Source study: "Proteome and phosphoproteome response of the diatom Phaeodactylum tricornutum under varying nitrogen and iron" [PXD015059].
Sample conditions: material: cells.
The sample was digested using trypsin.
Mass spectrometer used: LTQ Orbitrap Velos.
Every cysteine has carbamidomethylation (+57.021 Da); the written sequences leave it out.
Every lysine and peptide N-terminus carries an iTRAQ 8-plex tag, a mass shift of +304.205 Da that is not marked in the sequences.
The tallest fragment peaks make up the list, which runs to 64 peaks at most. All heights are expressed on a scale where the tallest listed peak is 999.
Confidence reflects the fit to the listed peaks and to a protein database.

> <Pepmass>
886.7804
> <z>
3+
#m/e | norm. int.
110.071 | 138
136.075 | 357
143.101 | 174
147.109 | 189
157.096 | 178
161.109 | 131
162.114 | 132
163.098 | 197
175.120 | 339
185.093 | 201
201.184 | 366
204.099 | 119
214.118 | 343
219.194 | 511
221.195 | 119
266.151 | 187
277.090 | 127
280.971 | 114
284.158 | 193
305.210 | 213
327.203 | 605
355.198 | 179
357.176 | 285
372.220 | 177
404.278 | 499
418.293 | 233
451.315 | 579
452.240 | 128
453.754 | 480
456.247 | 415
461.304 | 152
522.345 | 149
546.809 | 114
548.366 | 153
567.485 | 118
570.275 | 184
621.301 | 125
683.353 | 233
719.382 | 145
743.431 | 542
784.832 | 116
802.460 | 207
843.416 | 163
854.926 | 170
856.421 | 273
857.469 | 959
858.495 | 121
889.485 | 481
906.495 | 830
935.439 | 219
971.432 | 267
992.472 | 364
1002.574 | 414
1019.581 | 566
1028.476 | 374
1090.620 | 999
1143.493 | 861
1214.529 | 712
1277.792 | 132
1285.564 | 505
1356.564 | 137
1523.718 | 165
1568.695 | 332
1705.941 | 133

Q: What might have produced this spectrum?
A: {"VGPGQYLAPSVAAN[Deamidated]GDFELEYR": "near certain, 99%"}

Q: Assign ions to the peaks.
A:
- 1090.620: b8
- 1143.493: y9
- 906.495: b6
- 1214.529: y10
- 1019.581: b7
- 743.431: b5
- 1285.564: y11
- 404.278: b1
- 889.485: b6-NH3
- 1002.574: b7-NH3
- 1028.476: y8
- 136.075: imm Y
- 175.120: y1
- 1568.695: y14
- 357.176: internal-VAAN[Deamidated]
- 856.421: y6
- 971.432: y7
- 305.210: intact tag
- 185.093: internal-PS
- 284.158: internal-PSV
- 266.151: internal-PSV-H2O
- 355.198: internal-APSV
- 157.096: internal-PS-CO
- 461.304: b2

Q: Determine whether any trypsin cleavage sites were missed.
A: None present.